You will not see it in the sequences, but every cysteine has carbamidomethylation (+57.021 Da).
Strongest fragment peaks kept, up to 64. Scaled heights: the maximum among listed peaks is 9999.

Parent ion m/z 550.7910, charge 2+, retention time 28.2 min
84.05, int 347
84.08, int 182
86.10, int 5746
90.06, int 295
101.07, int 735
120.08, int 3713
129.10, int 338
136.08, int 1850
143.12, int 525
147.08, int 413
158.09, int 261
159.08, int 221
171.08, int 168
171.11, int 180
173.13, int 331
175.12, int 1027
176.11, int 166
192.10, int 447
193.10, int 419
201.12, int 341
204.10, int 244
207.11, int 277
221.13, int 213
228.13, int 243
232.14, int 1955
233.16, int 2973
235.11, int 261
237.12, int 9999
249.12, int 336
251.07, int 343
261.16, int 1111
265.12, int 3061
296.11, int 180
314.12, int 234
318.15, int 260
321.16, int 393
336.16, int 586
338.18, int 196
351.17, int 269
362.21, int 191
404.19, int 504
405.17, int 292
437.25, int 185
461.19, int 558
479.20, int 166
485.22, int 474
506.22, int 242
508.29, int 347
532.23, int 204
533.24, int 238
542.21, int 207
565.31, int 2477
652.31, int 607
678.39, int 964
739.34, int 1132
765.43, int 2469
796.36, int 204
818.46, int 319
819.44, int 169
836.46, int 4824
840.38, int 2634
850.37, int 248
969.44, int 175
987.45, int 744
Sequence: TYASLGAVYR (prob. 0.99)
PTMs: none | Explained intensity: 62% | Protein: Tetratricopeptide repeat protein (MXAN_5319, Q1D1K3) | Taxon: Myxococcus xanthus | Observed mass: 1099.567 Da
What each peak is:
86.10 → imm(L/I)
136.08 → imm(Y)
143.12 → LG-28 internal
158.09 → y1-17
159.08 → AS internal
171.11 → LG internal
173.13 → SL-28 internal
175.12 → y1
201.12 → SL internal
207.11 → YA-28 internal
228.13 → GAV internal
235.11 → YA internal
237.12 → a2
265.12 → b2
318.15 → b3-18
321.16 → y2-17
336.16 → b3
338.18 → y2
405.17 → b4-18
437.25 → y3
508.29 → y4
565.31 → y5
678.39 → y6
765.43 → y7
818.46 → y8-18
819.44 → y8-17
836.46 → y8
Further peaks fit a co-eluting peptide: IFTSTFGDGR, 2+, precursor 550.77. Ions: y2 232.14, b2 261.16, b3 362.21, y4 404.19, y6 652.31, y7 739.34, y8 840.38, y9 987.45

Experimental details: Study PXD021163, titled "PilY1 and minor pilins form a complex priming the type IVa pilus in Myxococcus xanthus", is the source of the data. The material is from Myxococcus xanthus DK 1622. Sample details: strain: DK1622 derivative. The digest was prepared with trypsin. Instrument used: Q Exactive.